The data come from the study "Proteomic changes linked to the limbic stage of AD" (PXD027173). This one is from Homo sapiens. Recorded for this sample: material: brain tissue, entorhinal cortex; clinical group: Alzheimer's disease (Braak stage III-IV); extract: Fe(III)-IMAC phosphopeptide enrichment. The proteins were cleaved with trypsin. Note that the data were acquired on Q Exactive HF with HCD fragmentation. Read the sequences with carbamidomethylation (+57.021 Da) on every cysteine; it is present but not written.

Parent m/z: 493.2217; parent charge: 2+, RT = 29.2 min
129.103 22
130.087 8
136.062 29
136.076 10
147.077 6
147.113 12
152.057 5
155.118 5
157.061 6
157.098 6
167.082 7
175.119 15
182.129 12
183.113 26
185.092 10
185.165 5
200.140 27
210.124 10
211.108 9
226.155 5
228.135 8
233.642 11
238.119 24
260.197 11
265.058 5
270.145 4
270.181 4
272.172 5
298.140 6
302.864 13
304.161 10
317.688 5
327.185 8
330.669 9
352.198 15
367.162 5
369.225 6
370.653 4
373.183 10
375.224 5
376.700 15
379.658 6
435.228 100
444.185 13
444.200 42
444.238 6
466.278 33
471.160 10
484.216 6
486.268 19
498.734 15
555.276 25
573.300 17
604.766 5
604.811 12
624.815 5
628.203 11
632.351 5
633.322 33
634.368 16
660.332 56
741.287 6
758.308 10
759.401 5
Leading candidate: QVSSLS[Phospho]ER (99%)
Modified residues: phosphorylation on S6
Backbone bonds with an ion: 4 of 7
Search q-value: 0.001
Observed mass: 984.429 Da
Specificity: one end was not made by the enzyme
Stretches of unproven order: Q1-V2, S3-L5
Fragment annotation: y6-H3PO4+ (660.332); a2+ (200.140); y4-H3PO4+ (486.268); y5-H3PO4+ (573.300); y1+ (175.119); y3-H3PO4+ (373.183); y6+ (758.308); y2+ (304.161); y3+ (471.160); b2-H2O+ (210.124); y6-H3PO4++ (330.669); b2-NH3+ (211.108); b2+ (228.135); prec-H2O++ (484.216); b3-NH3+ (298.140); y6++ (379.658); y6-NH3+ (741.287); y7-H3PO4+ (759.401); y6-H2O++ (370.653)